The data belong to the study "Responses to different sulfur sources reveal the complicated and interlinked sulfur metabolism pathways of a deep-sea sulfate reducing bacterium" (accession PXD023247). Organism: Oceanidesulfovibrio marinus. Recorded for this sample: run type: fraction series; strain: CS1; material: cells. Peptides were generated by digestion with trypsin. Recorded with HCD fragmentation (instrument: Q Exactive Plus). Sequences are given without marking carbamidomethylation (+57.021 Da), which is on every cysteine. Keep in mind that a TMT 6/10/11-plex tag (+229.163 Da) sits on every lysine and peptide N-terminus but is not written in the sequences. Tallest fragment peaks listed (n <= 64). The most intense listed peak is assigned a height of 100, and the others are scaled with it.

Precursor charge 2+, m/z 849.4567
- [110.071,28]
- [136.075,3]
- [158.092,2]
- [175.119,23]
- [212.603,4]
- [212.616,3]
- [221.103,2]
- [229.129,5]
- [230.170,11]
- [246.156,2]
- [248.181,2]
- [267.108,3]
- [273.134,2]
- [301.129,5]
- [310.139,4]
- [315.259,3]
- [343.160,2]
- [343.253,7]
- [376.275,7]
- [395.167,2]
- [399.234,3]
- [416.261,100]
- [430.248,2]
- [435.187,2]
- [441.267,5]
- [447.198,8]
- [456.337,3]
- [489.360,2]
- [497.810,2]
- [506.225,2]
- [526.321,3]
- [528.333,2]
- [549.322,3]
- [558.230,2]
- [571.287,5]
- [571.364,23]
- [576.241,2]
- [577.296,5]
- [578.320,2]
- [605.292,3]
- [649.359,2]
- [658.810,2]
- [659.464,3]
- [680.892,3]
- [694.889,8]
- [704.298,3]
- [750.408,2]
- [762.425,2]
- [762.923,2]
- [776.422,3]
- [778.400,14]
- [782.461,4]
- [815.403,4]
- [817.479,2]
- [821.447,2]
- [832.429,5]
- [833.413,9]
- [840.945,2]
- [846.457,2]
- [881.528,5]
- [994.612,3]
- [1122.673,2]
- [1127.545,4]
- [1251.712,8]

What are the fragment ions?
y2 +YQ = 310.14 | y3 +H = 447.20 | y4 +E = 576.24 | y6 +GA = 704.30 | y10 = 1127.55 | b1 +I = 343.25 | b2 +L = 456.34 | b3 +D = 571.36 | b5 +PN = 782.46 | b6 +V = 881.53 | b7 +L = 994.61 | b9 +GA = 1122.67 | b10 +E = 1251.71 | b11 2+ +H = 694.89 | b12 2+ +Y = 776.42 | y4-H2O = 558.23 | a1 = 315.26 | p-NH3 2+ = 840.95 | int. GAEH = 395.17 | Imm-H = 110.07 | Imm-Y = 136.08 | whole tag = 230.17

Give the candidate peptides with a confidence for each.
* ILDPNVLGAEHYQ [99%]

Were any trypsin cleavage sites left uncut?
The peptide contains none.

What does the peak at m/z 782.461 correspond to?
The ion b5 accounts for m/z 782.461: the first 5 residues (ILDPN), charge 1+.

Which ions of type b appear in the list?
b1, b2, b3, b5, b6, b7, b9, b10, b11 and b12.